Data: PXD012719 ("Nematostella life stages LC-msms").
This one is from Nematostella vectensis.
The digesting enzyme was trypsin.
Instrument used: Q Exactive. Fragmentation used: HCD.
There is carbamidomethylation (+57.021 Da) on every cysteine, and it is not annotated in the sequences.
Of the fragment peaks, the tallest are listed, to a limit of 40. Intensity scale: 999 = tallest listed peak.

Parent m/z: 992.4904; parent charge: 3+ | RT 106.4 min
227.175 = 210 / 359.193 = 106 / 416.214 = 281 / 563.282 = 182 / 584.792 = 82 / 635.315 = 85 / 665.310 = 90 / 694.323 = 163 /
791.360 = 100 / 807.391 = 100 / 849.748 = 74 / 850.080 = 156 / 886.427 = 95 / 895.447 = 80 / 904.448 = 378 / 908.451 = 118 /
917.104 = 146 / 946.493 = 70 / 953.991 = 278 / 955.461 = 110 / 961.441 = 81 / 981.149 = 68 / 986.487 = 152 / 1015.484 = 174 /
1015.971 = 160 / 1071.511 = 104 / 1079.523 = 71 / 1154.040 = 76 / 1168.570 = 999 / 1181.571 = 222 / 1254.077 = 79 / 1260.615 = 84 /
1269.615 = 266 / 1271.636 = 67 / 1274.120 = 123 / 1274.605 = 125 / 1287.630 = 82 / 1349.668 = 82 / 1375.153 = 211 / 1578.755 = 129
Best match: LLSDGQGFKPESFGDKTPYTIMFGPDK (99%)
Modifications: none
Theoretical neutral mass: 2974.4423 Da
Precursor mass error: +2.4 ppm
Matched intensity: 72%
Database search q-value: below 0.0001
Protein match: Calnexin (NEMVEDRAFT_v1g80092, A7RFV3)
Neutral mass: 2974.449 Da
Peak assignments: 359.193 y_3 | 416.214 y_4 | 563.282 y_5 | 694.323 y_6 | 807.391 y_7 | 908.451 y_8 | 1071.511 y_9 | 1168.570 y_10 | 584.792 y_10^2 | 1269.615 y_11 | 635.315 y_11^2 | 1015.484 y_18^2 | 1079.523 y_19^2 | 1181.571 y_21^2 | 1274.120 y_23^2 | 1375.153 y_25^2 | 917.104 y_25^3 | 227.175 b_2 | 946.493 b_9 | 1578.755 b_15 | 904.448 b_17^2 | 895.447 b_17-H2O^2 | 1271.636 b_23-H2O^2 | 986.487 prec-H2O^3